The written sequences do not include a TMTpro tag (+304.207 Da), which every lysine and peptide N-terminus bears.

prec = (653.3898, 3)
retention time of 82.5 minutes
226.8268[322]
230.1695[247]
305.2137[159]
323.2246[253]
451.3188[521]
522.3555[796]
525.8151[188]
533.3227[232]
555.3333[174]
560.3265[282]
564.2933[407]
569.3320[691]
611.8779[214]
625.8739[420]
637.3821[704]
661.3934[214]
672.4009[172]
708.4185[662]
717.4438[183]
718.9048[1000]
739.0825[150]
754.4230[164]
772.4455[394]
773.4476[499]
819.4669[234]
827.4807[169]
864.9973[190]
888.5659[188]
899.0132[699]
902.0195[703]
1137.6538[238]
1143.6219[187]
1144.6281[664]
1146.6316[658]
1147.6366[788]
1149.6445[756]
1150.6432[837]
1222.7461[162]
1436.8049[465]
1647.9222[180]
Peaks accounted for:
| m/z | ion |
|---|---|
| 451.3188 | y1 |
| 522.3555 | y2 |
| 637.3821 | y3 |
| 708.4185 | y4 |
| 525.8151 | b6++ |
| 1137.6538 | b7 |
| 569.3320 | b7++ |
| 625.8739 | b8++ |
| 661.3934 | b9++ |
| 1436.8049 | b10 |
| 718.9048 | b10++ |
| 754.4230 | b11++ |
| 672.4009 | b3-NH3 |
| 819.4669 | b4-NH3 |
| 560.3265 | b7-H2O++ |
| 305.2137 | intact tag |
Putative IDs:
* VREFLTSIADAK [0.98]
PTMs: only the fixed ones
Molecular formula: C76[13C]14H150N18[15N]4O25
Monoisotopic mass: 1957.1494 Da
Precursor mass error: -0.9 ppm
Matched intensity: 43%
Bonds covered: 6 of 11
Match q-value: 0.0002
Protein match: DUF4340 domain-containing protein (Bd1026, Q6MP40)
Organism: Bdellovibrio bacteriovorus
Stretches of unproven order: V1-T6

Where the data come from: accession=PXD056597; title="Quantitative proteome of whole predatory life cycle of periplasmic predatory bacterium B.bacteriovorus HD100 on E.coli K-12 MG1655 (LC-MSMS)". Species sampled: Bdellovibrio bacteriovorus HD100. The sample: strain: HD100 and K-12 MG1655; material: cell pellet; genotype: wild type; medium: Ca/HEPES buffer. The sample was digested using trypsin. Mass spectrometer: Orbitrap Fusion Lumos.